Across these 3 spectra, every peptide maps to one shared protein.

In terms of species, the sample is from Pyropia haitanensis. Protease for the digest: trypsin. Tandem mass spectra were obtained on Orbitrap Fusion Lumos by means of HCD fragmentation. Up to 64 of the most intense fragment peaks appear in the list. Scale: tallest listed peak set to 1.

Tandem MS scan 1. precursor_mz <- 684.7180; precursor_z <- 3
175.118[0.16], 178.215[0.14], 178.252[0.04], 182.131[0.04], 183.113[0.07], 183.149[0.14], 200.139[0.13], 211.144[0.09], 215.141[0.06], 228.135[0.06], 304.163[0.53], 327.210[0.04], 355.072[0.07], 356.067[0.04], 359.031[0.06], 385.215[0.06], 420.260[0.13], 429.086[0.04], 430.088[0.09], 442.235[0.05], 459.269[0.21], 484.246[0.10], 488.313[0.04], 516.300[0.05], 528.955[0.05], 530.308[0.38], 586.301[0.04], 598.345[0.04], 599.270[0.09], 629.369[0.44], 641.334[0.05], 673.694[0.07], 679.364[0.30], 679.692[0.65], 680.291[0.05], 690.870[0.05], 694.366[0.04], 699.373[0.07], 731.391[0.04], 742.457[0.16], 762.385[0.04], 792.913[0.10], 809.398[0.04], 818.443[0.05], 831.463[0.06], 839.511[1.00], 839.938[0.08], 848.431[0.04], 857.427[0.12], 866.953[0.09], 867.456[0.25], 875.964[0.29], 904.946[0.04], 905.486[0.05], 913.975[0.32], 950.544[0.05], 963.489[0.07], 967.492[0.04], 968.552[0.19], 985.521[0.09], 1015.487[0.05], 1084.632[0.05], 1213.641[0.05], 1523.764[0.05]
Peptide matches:
1. LTTSLVDPTGVEPLVAGQVR	0.99
Fragment annotation: y1 = 175.12 | y4 = 459.27 | y5 = 530.31 | y6 = 629.37 | y7 = 742.46 | y8 = 839.51 | y8++ = 420.26 | y9 = 968.55 | b2 = 215.14 | b5 = 516.30 | b10 = 985.52 | b12 = 1213.64 | y4-NH3 = 442.24 | y9-H2O = 950.54 | b4-H2O = 385.22 | b10-H2O = 967.49 | int VAG = 228.14

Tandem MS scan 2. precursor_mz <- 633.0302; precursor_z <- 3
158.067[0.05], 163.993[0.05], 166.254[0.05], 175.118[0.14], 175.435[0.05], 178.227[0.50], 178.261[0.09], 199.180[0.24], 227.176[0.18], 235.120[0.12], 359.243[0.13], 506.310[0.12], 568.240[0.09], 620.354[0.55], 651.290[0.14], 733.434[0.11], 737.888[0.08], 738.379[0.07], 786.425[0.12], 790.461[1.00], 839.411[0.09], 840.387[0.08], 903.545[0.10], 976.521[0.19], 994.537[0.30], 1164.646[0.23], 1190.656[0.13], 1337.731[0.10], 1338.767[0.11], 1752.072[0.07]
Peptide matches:
1. LLVPHFADTIGINFLAR	0.99
Fragment annotation: y1 = 175.12 | y3 = 359.24 | y4 = 506.31 | y5 = 620.35 | y6 = 733.43 | y7 = 790.46 | y8 = 903.55 | y11 = 1190.66 | y12 = 1337.73 | y13++ = 737.89 | y14++ = 786.43 | b2 = 227.18 | b9 = 994.54 | b11 = 1164.65 | b9-H2O = 976.52 | a2 = 199.18 | int PH = 235.12

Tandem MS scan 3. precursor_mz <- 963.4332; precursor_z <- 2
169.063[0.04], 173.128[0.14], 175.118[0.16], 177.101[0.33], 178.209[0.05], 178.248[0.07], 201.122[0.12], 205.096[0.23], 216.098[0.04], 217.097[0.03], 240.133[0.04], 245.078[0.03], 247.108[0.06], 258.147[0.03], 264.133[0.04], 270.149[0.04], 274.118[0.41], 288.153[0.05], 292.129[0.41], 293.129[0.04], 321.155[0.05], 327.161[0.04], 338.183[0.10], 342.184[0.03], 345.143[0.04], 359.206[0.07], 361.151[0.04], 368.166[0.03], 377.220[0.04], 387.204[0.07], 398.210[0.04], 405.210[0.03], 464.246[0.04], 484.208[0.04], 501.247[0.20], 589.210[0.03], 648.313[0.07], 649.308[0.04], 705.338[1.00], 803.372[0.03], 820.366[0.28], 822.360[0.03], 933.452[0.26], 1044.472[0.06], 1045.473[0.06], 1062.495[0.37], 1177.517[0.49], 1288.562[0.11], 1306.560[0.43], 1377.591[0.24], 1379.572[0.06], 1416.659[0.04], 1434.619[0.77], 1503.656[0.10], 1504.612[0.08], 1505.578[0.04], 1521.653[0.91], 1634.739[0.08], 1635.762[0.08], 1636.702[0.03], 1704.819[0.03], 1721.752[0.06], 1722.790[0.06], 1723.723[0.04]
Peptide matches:
1. GFSLSGAEDELDGFYYR	0.99
Fragment annotation: y1 = 175.12 | y2 = 338.18 | y3 = 501.25 | y4 = 648.31 | y5 = 705.34 | y6 = 820.37 | y7 = 933.45 | y8 = 1062.50 | y9 = 1177.52 | y10 = 1306.56 | y11 = 1377.59 | y12 = 1434.62 | y13 = 1521.65 | y14 = 1634.74 | y15 = 1721.75 | b2 = 205.10 | b3 = 292.13 | b4 = 405.21 | y2-NH3 = 321.16 | y8-H2O = 1044.47 | y8-NH3 = 1045.47 | y10-H2O = 1288.56 | y13-H2O = 1503.66 | y13-NH3 = 1504.61 | b3-H2O = 274.12 | b4-H2O = 387.20 | a2 = 177.10 | a3 = 264.13 | a4 = 377.22 | int SL-CO = 173.13 | int SL = 201.12 | int SGA = 216.10 | int LSG-H2O = 240.13 | int ED = 245.08 | int LSG = 258.15 | int SLS = 288.15 | int SGAE = 345.14

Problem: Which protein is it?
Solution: Lipoxygenase (lox, J7JU42).

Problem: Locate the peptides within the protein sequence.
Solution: LTTSLVDPTGVEPLVAGQVR (43-62), LLVPHFADTIGINFLAR (611-627), GFSLSGAEDELDGFYYR (675-691).

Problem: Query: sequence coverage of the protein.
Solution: The covered part amounts to 54 of 898 residues (6%).